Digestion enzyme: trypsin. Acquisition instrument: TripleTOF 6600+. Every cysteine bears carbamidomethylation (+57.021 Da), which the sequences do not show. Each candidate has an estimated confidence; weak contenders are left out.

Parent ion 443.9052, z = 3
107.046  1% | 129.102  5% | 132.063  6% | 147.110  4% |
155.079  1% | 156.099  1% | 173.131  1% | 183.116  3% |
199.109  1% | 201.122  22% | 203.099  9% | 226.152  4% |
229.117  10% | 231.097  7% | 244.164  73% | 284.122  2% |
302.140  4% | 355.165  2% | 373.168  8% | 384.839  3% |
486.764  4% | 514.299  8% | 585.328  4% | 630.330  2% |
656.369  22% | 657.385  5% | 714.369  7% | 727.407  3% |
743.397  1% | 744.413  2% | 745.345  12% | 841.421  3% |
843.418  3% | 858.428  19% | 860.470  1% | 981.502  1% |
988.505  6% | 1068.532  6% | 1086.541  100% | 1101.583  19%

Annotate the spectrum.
[(147.110, "y1 +K"), (244.164, "y2 +P"), (988.505, "y8"), (1101.583, "y9 +L"), (229.117, "b2 +DL"), (714.369, "b6"), (843.418, "b7 +E"), (1086.541, "b9 +KD"), (129.102, "y1-H2O"), (226.152, "y2-H2O"), (1068.532, "b9-H2O"), (201.122, "a2"), (373.168, "int DEK")]

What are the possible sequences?
DLLTRDEKDPK (prob. 99%)

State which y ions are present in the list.
y1, y2, y8 and y9.